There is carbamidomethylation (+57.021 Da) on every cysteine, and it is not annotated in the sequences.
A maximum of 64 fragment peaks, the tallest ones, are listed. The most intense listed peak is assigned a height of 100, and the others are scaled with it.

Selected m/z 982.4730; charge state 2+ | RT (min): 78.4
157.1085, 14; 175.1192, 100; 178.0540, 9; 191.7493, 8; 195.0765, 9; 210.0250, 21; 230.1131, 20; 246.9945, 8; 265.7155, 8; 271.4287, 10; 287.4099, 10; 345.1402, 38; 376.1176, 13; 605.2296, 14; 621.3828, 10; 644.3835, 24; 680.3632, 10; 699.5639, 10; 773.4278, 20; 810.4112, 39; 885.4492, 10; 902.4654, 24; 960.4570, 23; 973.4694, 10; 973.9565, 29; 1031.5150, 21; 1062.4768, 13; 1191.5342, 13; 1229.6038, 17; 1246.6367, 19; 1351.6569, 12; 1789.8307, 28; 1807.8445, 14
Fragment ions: y1 +R 175.1192; y5 644.3835; y6 +E 773.4278; y7 +E 902.4654; y8 +E 1031.5150; y10 +SK 1246.6367; y11++ +L 680.3632; y13++ +ME 810.4112; b2 +TQ 230.1131; b3 +D 345.1402; b5 +ME 605.2296; b9 1062.4768; b10 +E 1191.5342; b15 1789.8307; y1-H2O 157.1085; y7-NH3 885.4492; y10-NH3 1229.6038; parent-H2O++ 973.4694; parent-NH3++ 973.9565; internal DME 376.1176
ID: TQDMELSKEEEALRER (99%)
Precursor error: -0.1 ppm; Share of listed intensity explained: 76%; Organism: Leishmania tarentolae; Residues the ladder does not order: T1-Q2, M4-E5, S7-K8, A12-E15

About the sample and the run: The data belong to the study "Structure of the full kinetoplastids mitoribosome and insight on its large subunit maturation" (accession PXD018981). Organisms in this study: Leishmania tarentolae and Trypanosoma cruzi cruzi. Protein cleavage by trypsin. Spectra were acquired on Q Exactive.